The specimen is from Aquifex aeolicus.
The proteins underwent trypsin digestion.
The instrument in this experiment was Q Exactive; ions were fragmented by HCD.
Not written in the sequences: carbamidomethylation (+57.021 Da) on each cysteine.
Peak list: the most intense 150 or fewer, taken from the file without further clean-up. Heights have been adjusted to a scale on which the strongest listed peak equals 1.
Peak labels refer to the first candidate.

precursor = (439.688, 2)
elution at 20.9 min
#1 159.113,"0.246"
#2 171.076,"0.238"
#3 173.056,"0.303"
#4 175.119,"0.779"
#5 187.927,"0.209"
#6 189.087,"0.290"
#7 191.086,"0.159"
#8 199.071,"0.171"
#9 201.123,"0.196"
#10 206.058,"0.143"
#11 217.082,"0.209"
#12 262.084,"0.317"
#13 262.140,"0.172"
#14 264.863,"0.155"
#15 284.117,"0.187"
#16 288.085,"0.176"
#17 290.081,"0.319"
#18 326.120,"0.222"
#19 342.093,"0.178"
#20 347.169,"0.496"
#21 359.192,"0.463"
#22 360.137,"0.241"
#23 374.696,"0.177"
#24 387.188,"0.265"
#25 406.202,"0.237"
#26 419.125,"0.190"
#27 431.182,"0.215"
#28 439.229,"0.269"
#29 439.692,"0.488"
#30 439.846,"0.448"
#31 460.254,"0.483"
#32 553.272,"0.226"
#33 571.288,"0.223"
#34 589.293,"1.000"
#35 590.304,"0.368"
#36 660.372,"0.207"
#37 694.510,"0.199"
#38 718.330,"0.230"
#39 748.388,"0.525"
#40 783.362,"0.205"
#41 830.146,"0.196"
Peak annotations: 175.119 -> y1, 347.169 -> y3, 460.254 -> y4, 589.293 -> y5, 718.330 -> y6, 290.081 -> b2, 419.125 -> b3, 571.288 -> y5-H2O, 262.084 -> a2, 431.182 -> p-NH3²⁺, 439.692 -> p²⁺
Interpretation: CEELGDR - 99%
Molecular formula: C33H55N11O15S
Cleavages seen: 5 of 6
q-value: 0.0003
Protein match: Uncharacterized protein aq_1163 (aq_1163, O67227)
Location: 10-16
Taxon: Aquifex aeolicus
Observed mass: 877.361 Da
Termini: one end was not made by the enzyme
Order not fixed by the main ion series: G5-D6